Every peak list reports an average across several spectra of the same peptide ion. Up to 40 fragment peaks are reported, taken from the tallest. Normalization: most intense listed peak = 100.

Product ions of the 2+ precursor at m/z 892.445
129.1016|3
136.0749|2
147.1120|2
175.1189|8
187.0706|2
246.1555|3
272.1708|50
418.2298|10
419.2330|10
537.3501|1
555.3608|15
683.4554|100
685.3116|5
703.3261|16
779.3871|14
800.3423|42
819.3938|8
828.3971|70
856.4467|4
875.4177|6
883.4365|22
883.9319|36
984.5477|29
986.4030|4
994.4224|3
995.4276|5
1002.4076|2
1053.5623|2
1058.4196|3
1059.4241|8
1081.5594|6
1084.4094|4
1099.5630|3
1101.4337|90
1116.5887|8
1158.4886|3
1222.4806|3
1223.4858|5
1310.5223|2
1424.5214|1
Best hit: WNNNRN[Deamidated]GEDPVAIRK (good, 90%)
PTMs: deamidation on N6; Chemical formula: C75H118N26O25; Taxon: Escherichia coli
Ions assigned: [(683.4554, "y6"), (1101.4337, "b9"), (800.3423, "b6"), (883.9319, "precursor-NH3++"), (984.5477, "y9"), (883.4365, "precursor-H2O++"), (819.3938, "b14++"), (1081.5594, "y10-H2O"), (685.3116, "b5"), (1084.4094, "b9-NH3"), (986.4030, "b8"), (1099.5630, "y10"), (129.1016, "y1-H2O"), (187.0706, "GE internal"), (147.1120, "y1"), (537.3501, "PVAIR internal")]

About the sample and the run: The analysed material came from Escherichia coli. Acquired with HCD fragmentation.